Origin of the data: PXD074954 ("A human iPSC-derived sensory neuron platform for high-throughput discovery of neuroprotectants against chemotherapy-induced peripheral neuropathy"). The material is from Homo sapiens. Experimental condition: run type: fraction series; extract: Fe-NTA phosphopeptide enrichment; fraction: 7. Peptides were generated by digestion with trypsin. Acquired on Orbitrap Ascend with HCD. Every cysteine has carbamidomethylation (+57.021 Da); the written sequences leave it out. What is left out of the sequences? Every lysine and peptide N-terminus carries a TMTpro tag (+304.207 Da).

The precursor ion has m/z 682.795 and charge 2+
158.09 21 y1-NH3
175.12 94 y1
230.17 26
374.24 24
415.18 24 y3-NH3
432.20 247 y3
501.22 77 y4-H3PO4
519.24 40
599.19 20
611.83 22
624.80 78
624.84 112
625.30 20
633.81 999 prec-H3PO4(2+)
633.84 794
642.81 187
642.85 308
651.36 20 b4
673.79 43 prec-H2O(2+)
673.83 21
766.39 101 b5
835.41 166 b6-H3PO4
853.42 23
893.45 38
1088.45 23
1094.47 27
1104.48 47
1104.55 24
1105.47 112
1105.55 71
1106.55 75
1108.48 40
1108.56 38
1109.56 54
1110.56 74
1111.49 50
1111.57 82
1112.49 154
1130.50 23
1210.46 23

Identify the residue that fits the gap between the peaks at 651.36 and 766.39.
That is a gap of 115.03, so it matches aspartate (D) (residue mass 115.03).

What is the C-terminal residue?
Arginine, written R.

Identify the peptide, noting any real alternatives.
GTSTDS(+79.97)PCR (confidence 0.99)

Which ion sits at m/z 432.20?
Identity of m/z 432.20: y3 - the last 3 residues (PCR), charge 1+.

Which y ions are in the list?
y1 and y3.